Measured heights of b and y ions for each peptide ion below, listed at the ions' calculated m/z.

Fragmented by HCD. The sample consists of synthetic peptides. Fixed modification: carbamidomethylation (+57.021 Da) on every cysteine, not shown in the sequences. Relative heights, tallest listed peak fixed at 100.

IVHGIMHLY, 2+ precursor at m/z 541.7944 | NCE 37
182.081 100 y1
295.165 40 y2
350.219 31 b3
407.240 40 b4
432.224 22 y3
435.718 24 y7(2+)
520.324 47 b5
651.365 64 b6
733.370 26 y6
870.429 22 y7

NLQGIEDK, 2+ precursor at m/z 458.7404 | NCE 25
147.113 41 y1
228.134 48 b2
262.140 17 y2
345.177 8 y6(2+)
356.193 10 b3
391.182 9 y3
401.719 22 y7(2+)
561.288 89 y5
689.346 100 y6

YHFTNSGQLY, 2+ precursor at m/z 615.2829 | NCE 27
182.081 34 y1
295.165 31 y2
301.130 12 b2
375.664 2 b6(2+)
404.175 9 b7(2+)
423.224 1 y3
448.198 10 b3
468.204 8 b8(2+)
524.746 5 b9(2+)
549.246 5 b4
567.277 1 y5
663.289 9 b5
750.321 12 b6
807.342 16 b7
935.401 100 b8
1048.485 22 b9

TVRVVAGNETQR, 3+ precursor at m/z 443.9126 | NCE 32
175.119 90 y1
201.123 37 b2
303.178 50 y2
357.224 35 b3
404.225 100 y3
456.293 66 b4
487.257 21 y9(2+)
533.268 95 y4
555.361 73 b5
565.307 41 y10(2+)
626.398 28 b6
647.311 31 y5
683.420 41 b7
704.332 47 y6
775.369 22 y7
797.463 37 b8

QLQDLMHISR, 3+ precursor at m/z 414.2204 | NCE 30
175.119 17 y1
242.150 9 b2
256.651 73 y4(2+)
262.151 42 y2
322.171 33 y5(2+)
375.235 80 y3
378.713 24 y6(2+)
436.226 35 y7(2+)
500.256 7 y8(2+)
512.294 100 y4
556.798 1 y9(2+)
643.334 40 y5
756.419 11 y6
871.445 11 y7
999.504 1 y8

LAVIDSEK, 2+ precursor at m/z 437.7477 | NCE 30
147.113 15 y1
185.128 64 b2
276.155 4 y2
284.197 8 b3
345.687 6 y6(2+)
363.187 20 y3
478.214 34 y4
591.298 60 y5
599.340 10 b6
690.367 100 y6
761.404 61 y7

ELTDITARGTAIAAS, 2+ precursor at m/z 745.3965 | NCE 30
106.050 15 y1
177.087 41 y2
243.134 49 b2
248.124 16 y3
344.182 11 b3
361.208 7 y4
432.245 3 y5
459.209 28 b4
479.254 2 b9(2+)
529.777 17 b10(2+)
533.293 2 y6
565.296 41 b11(2+)
572.293 12 b5
621.838 20 b12(2+)
657.357 12 b13(2+)
673.340 3 b6
692.875 3 b14(2+)
746.416 8 y8
817.453 18 y9
900.479 21 b8
918.500 57 y10
957.500 3 b9
1031.584 17 y11
1058.548 13 b10
1129.585 100 b11
1146.611 21 y12
1242.669 60 b12
1247.659 37 y13
1313.706 30 b13
1384.743 2 b14

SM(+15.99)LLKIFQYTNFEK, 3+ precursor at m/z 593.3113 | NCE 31
147.113 100 y1
235.075 50 b2
348.159 29 b3
423.224 16 y3
537.267 55 y4
570.810 12 b9(2+)
638.314 30 y5
659.346 39 y10(2+)
702.422 13 b6
715.888 45 y11(2+)
772.430 52 y12(2+)
801.378 64 y6
929.436 13 y7
1076.505 42 y8
1189.589 29 y9

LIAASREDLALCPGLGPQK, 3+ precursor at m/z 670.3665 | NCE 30
147.113 6 y1
227.175 27 b2
275.171 1 y2
298.213 5 b3
348.706 23 y7(2+)
369.250 1 b4
372.224 11 y3
428.721 16 y8(2+)
428.730 16 b8(2+)
429.246 23 y4
485.272 7 b9(2+)
520.781 5 y10(2+)
520.790 5 b10(2+)
542.330 5 y5
577.324 2 y11(2+)
577.332 2 b11(2+)
599.351 10 y6
657.348 1 b12(2+)
696.404 100 y7
734.385 1 b14(2+)
741.425 1 b7
777.409 1 y14(2+)
820.925 5 y15(2+)
856.435 50 y8
856.443 50 y16(2+)
856.452 50 b8
891.962 98 y17(2+)
948.504 8 y18(2+)
969.519 16 y9
969.536 16 b9
1040.556 37 y10
1040.573 37 b10
1153.640 24 y11
1153.658 24 b11
1313.688 5 b12

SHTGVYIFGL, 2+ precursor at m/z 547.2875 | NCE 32
132.102 42 y1
189.123 76 y2
225.098 19 b2
323.153 2 b6(2+)
326.146 10 b3
336.192 25 y3
379.695 1 b7(2+)
383.167 11 b4
449.276 1 y4
453.229 1 b8(2+)
482.236 45 b5
645.299 100 b6
758.383 77 b7
905.452 12 b8
962.473 10 b9

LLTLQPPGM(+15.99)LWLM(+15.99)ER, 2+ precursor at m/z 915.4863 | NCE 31
175.119 7 y1
227.175 15 b2
328.223 26 b3
441.307 3 b4
564.281 2 y4
569.366 9 b5
582.781 6 y9(2+)
631.307 100 y10(2+)
750.360 7 y5
863.444 3 y6
1067.501 2 y8
1164.554 10 y9
1261.607 82 y10
1389.665 5 y11

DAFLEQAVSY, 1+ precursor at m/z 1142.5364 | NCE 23
269.113 1 y2
334.140 8 b3
368.182 1 y3
439.219 1 y4
447.224 8 b4
567.277 11 y5
576.266 15 b5
696.320 5 y6
704.325 20 b6
775.362 100 b7
809.404 3 y7
874.430 100 b8
956.472 2 y8
961.463 32 b9